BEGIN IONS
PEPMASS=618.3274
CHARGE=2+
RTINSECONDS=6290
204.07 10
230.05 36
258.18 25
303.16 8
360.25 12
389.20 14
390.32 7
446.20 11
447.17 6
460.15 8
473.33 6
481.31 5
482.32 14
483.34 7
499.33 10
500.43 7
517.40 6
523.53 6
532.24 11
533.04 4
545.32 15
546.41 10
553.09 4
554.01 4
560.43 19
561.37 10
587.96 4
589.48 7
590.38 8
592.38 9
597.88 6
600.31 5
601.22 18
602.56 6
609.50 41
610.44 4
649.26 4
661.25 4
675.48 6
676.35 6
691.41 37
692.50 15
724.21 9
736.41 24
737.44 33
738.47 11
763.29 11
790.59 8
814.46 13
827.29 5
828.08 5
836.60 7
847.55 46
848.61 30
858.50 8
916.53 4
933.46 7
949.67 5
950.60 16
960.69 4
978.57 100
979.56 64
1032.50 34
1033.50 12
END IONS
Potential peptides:
* (+57.02)-SIMGVMSLGVGK: 80%
* anything else: 20%
Fragment ions:
204.07  y2
230.05  a2
258.18  b2
303.16  y3
360.25  y4
389.20  b3
446.20  b4
473.33  y5
517.40  a5
545.32  b5
560.43  y6
609.50  parent-H2O 2+
676.35  b6
691.41  y7
692.50  y7 M+1
763.29  b7
790.59  y8
847.55  y9
848.61  y9 M+1
858.50  b8-H2O
933.46  b9
978.57  y10
979.56  y10 M+1
1032.50  b10
1033.50  b10 M+1

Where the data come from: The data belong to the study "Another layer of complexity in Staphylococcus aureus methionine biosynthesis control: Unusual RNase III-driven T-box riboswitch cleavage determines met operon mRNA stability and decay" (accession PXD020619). The sample analysed here came from Staphylococcus aureus subsp. aureus str. Newman. Sample conditions: strain: Newman; material: cells; medium: chemically defined medium without methionine; treatment: methionine addition after methionine deprivation; dose: 10 mM methionine; time: 240 min after methionine addition; method: Orbitrap Elite, label-free. The peptides come from proteins digested with trypsin. Fragmentation was carried out by CID. Low-resolution MS/MS; allow 0.5 m/z on fragment masses.